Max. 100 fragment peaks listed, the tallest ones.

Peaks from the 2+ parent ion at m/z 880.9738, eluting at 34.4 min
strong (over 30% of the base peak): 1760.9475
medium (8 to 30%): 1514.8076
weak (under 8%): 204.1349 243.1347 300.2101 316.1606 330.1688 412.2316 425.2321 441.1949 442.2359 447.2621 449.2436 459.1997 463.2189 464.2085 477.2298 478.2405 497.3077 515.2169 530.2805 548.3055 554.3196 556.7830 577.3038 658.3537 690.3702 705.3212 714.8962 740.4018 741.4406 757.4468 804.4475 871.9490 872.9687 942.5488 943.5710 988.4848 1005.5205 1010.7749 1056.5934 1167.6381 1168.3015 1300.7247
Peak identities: 204.1349 = y2; 757.4468 = y7; 1056.5934 = y10; 1514.8076 = y14; 463.2189 = b4; 658.3537 = b12^2+; 1167.6381 = y11-H2O; 316.1606 = b3-H2O; 1760.9475 = precursor
Potential peptides:
* FVSELENGKPTLELGK, probability 90%
PTMs: none
Mass error: -1.5 ppm
Cleavages seen: 6 of 15
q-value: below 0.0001
Source protein: MerR-family transcriptional regulator (CCNA_02822, A0A0H3CAT0)
Location: 252-267
Order not shown by the fragments: F1-V2, S3-E4, L5-E6, N7-K9, P10-L12, E13-L14, G15-K16

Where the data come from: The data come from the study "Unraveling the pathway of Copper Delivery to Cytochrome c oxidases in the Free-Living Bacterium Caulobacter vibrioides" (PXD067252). Sample species: Caulobacter vibrioides NA1000. The digest was prepared with trypsin. The instrument was timsTOF Pro.